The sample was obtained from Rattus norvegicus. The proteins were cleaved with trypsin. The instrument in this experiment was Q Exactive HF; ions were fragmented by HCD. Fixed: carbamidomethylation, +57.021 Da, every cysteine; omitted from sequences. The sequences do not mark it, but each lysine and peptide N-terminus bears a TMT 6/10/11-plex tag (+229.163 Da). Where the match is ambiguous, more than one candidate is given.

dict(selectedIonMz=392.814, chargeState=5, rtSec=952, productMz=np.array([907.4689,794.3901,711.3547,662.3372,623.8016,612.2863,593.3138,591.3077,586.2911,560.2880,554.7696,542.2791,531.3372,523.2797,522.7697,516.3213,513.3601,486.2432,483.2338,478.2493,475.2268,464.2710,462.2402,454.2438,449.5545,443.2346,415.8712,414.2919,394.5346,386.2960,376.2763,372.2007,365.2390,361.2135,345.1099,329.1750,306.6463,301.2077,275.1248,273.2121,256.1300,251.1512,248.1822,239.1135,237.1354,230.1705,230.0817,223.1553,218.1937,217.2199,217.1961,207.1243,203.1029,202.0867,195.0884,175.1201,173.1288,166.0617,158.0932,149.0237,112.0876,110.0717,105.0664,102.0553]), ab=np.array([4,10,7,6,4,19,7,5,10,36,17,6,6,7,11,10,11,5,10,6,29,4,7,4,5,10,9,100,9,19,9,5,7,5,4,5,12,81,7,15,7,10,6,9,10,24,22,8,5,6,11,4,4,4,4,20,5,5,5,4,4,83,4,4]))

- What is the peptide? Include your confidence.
  ALVTTHHLM[+15.9949]VHGNER (0.99)

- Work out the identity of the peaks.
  [(102.06, "imm. E"), (110.07, "imm. H"), (112.09, "imm. R-NH3"), (158.09, "y1-NH3"), (175.12, "y1"), (195.09, "int HG"), (203.10, "int TT"), (223.16, "int HL-CO"), (230.17, "tag ion"), (237.14, "int VH"), (239.11, "int TH"), (251.15, "int HL"), (273.21, "a1"), (275.12, "int HH"), (301.21, "b1"), (306.65, "y5++"), (386.30, "a2"), (414.29, "b2"), (415.87, "y10+++"), (449.55, "y11+++"), (454.24, "y8-CH4SO++"), (475.23, "y4"), (483.23, "y12+++"), (486.24, "y8++"), (513.36, "b3"), (522.77, "y9-CH4SO++"), (554.77, "y9++"), (612.29, "y5"), (711.35, "y6"), (794.39, "y7-CH4SO")]

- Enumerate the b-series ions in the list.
  b1, b2 and b3.

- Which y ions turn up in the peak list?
  y1, y4, y5, y6, y8, y9, y10, y11 and y12.